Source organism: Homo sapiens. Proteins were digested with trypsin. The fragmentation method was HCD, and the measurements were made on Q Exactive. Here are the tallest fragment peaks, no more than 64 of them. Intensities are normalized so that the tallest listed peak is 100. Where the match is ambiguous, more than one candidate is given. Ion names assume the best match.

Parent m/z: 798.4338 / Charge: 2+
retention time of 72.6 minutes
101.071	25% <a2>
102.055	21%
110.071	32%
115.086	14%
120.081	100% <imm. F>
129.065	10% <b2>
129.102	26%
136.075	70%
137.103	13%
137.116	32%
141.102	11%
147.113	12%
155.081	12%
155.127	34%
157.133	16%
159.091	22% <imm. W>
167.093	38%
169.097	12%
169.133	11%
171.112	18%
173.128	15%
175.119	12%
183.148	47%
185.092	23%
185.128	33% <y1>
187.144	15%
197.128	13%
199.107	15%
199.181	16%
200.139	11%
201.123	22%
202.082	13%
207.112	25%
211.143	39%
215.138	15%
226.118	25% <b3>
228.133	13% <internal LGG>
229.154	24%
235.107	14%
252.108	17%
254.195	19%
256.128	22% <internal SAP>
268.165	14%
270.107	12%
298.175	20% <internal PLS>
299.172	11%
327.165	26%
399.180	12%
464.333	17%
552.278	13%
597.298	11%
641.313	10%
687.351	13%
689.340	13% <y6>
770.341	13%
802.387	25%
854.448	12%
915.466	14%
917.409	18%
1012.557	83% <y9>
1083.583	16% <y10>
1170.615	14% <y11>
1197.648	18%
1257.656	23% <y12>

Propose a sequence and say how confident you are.
1. GAPLSSAPILGGWFGR[+10.0083] (prob. 99%)

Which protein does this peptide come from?
NAD-dependent protein deacetylase sirtuin-7 (SIRT7, Q9NRC8), residues 373 to 388.